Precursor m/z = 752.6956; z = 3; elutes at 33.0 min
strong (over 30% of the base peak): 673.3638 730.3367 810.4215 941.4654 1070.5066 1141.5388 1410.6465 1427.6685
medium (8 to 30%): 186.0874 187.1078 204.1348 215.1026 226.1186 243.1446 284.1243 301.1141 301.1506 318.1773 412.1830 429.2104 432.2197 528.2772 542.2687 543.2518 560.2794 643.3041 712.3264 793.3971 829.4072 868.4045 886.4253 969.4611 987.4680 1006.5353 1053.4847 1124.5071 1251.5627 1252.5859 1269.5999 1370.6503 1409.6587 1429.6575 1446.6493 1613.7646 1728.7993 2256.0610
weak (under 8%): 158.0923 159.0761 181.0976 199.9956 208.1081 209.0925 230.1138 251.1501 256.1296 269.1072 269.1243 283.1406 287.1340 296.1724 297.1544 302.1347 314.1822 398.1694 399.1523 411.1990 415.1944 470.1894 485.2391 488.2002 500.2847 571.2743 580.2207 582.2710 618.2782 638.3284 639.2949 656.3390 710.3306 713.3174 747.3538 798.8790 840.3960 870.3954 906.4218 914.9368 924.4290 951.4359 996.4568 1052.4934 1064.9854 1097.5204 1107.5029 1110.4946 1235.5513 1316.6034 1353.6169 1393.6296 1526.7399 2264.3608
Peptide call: KNADVDSVGTQAEMHLQNNGK
Probability correct: 0.99
Mods: none
Precursor mass error: +2.2 ppm
Bond coverage: 18 of 20
Protein: Outer membrane lipoprotein-sorting protein (FUT82_07070, A0AAE6ITR9)
Measured neutral mass: 2255.065 Da
Residues whose order the peaks leave open: K1-N2, G20-K21
Ion assignments: 1427.6685 is y_13+ | 810.4215 is y_7+ | 673.3638 is y_6+ | 1141.5388 is y_10+ | 941.4654 is y_8+ | 1070.5066 is y_9+ | 730.3367 is b_7+ | 1410.6465 is y_13-NH3+ | 560.2794 is y_5+ | 543.2518 is y_5-NH3+ | 432.2197 is y_4+ | 829.4072 is b_8+ | 2256.0610 is precursor+ | 643.3041 is b_6+ | 1252.5859 is y_11-NH3+ | 186.0874 is internal NA | 429.2104 is b_4+ | 1053.4847 is y_9-NH3+ | 1446.6493 is b_14+ | 886.4253 is b_9+ | 318.1773 is y_3+ | 1370.6503 is y_12+ | 204.1348 is y_2+ | 987.4680 is b_10+ | 793.3971 is y_7-NH3+ | 1613.7646 is y_15+ | 243.1446 is b_2+ | 528.2772 is b_5+ | 712.3264 is b_7-H2O+ | 1728.7993 is y_16+ | 969.4611 is b_10-H2O+ | 301.1506 is y_3-NH3+ | 1409.6587 is y_13-H2O+ | 301.1141 is internal NAD | 284.1243 is internal VDS-H2O | 1269.5999 is y_11+ | 1124.5071 is y_10-NH3+ | 226.1186 is b_2-NH3+ | 187.1078 is y_2-NH3+ | 412.1830 is b_4-NH3+ | 215.1026 is internal DV | 314.1822 is b_3+ | 1097.5204 is b_11-H2O+ | 269.1072 is internal MH | 269.1243 is internal GTQ-H2O | 924.4290 is y_8-NH3+ | 158.0923 is internal NA-CO | 1526.7399 is y_14+ | 656.3390 is y_6-NH3+ | 411.1990 is b_4-H2O+ | 256.1296 is b_5-NH3++ | 415.1944 is y_4-NH3+ | 297.1544 is b_3-NH3+ | 251.1501 is internal HL | 230.1138 is internal TQ | 500.2847 is a_5+ | 296.1724 is b_3-H2O+ | 159.0761 is internal GT | 1052.4934 is y_9-H2O+ | 302.1347 is internal VDS | 485.2391 is b_10-H2O++ | 287.1340 is internal GTQ | 571.2743 is y_10++ | 840.3960 is b_16-NH3++ | 1353.6169 is y_12-NH3+ | 713.3174 is b_7-NH3+ | 798.8790 is y_15-NH3++

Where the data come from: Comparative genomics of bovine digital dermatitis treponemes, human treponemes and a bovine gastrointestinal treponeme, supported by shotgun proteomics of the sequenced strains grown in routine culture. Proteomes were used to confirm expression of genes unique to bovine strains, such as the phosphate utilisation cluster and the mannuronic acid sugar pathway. The sample: organism: Treponema phagedenis; material: cell pellet. Peptides were generated by digestion with trypsin. Spectra from Q Exactive.